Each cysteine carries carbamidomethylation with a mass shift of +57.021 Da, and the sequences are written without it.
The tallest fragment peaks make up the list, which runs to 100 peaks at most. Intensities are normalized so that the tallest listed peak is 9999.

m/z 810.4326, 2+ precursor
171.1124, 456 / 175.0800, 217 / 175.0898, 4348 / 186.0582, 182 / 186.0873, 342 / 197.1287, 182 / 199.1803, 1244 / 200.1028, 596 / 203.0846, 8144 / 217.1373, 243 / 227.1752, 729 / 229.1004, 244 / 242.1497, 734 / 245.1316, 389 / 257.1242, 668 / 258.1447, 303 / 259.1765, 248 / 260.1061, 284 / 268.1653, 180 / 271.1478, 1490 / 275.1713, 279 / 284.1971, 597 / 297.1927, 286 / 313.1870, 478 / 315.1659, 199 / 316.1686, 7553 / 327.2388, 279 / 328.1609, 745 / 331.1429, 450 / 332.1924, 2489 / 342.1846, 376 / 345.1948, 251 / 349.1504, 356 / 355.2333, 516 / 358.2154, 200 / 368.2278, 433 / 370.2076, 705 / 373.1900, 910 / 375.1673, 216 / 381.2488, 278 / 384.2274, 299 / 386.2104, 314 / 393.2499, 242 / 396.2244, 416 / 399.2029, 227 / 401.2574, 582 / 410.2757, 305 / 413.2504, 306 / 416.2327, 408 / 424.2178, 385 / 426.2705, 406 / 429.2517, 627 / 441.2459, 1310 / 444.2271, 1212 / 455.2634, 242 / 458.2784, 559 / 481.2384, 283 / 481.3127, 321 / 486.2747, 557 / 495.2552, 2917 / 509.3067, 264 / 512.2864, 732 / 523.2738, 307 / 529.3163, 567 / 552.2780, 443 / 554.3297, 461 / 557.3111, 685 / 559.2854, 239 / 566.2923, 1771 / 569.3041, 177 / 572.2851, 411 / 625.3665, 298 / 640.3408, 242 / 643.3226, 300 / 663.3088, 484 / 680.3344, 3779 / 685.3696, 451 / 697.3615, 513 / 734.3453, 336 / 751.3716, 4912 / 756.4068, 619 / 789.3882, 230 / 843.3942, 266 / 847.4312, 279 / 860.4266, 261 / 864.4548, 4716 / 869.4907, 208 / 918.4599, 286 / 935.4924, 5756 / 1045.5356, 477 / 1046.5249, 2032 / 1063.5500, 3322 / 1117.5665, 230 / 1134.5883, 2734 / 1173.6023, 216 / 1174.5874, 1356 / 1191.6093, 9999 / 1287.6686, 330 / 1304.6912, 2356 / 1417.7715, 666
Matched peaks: 171.1124 [internal LG], 175.0898 [a2], 186.0873 [internal AN], 199.1803 [internal LL-CO], 200.1028 [internal AQ], 203.0846 [b2], 217.1373 [internal ML-CO], 227.1752 [internal LL], 242.1497 [internal LGA], 245.1316 [internal ML], 257.1242 [internal GAQ], 258.1447 [y2-NH3], 275.1713 [y2], 284.1971 [internal LLG], 313.1870 [internal QAL], 315.1659 [y3-NH3], 316.1686 [b3], 328.1609 [internal GAQA], 332.1924 [y3], 349.1504 [internal NAY], 355.2333 [internal LLGA], 358.2154 [internal MLL], 370.2076 [internal LGAQ], 401.2574 [a4], 424.2178 [y8-NH3++], 429.2517 [b4], 458.2784 [a5], 486.2747 [b5], 495.2552 [y4], 529.3163 [a6], 557.3111 [b6], 559.2854 [y11-NH3++], 566.2923 [y5], 663.3088 [y6-NH3], 680.3344 [y6], 685.3696 [b7], 734.3453 [y7-NH3], 751.3716 [y7], 756.4068 [b8], 847.4312 [y8-NH3], 864.4548 [y8], 869.4907 [b9], 918.4599 [y9-NH3], 935.4924 [y9], 1046.5249 [y10-NH3], 1063.5500 [y10], 1117.5665 [y11-NH3], 1134.5883 [y11], 1174.5874 [y12-NH3], 1191.6093 [y12], 1287.6686 [y13-NH3], 1304.6912 [y13], 1417.7715 [y14]
Peptide matches:
1. AMLLGAQALANAYGQK [firm, 99%]
Mods: none; Molecular formula: C71H118N20O21S; Monoisotopic mass: 1618.8501 Da; Precursor mass error: +0.3 ppm; Explained intensity: 82%; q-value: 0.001; Observed mass: 1618.851 Da

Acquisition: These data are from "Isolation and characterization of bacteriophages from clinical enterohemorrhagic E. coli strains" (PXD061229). Conditions of this sample: organism: Escherichia phage; strain: phi315; material: CsCl-purified phage particles; shiga toxin gene: absent. Protease for the digest: trypsin. The mass spectrometer used was Orbitrap Fusion Lumos, with HCD as the fragmentation method.